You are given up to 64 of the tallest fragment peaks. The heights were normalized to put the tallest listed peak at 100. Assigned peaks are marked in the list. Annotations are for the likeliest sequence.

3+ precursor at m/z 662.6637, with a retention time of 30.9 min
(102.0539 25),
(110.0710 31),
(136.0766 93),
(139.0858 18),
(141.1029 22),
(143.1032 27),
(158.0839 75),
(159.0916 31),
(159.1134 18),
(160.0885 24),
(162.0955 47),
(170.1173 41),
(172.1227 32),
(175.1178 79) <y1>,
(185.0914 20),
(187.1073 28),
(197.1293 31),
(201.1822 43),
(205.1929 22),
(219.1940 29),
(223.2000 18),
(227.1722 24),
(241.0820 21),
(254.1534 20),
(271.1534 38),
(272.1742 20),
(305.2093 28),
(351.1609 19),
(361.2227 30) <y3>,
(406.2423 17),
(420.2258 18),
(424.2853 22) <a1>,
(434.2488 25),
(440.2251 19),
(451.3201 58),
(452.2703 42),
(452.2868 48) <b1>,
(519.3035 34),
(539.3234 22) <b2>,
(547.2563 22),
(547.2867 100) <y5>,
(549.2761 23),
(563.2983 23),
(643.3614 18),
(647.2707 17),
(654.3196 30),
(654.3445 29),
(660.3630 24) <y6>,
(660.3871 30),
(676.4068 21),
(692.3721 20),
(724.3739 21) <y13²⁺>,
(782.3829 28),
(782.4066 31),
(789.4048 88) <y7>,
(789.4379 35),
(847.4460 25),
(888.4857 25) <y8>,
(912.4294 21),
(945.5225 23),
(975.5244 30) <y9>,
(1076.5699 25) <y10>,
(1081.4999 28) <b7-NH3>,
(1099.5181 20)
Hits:
  [+304.2054]-FSNQETSVEIGESVR	0.90
Modifications: an iTRAQ 8-plex tag on the N-terminus; Calculated mass: 1985.0009 Da; Mass error: -15.9 ppm; Share of listed intensity explained: 27%; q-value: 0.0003; Protein match: ribose-phosphate diphosphokinase (PRPS2, A0ABI7VWH9); Residues: 35-49; Taxon: Felis catus; Measured neutral mass: 1984.969 Da; Residues whose order the peaks leave open: N3-E5, G11-E12, S13-V14

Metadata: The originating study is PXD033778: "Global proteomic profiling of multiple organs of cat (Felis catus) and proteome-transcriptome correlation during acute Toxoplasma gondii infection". Source species: Felis catus. Recorded for this sample: time: 7 days post-infection. The digest was prepared with trypsin. Source instrument: TripleTOF 5600.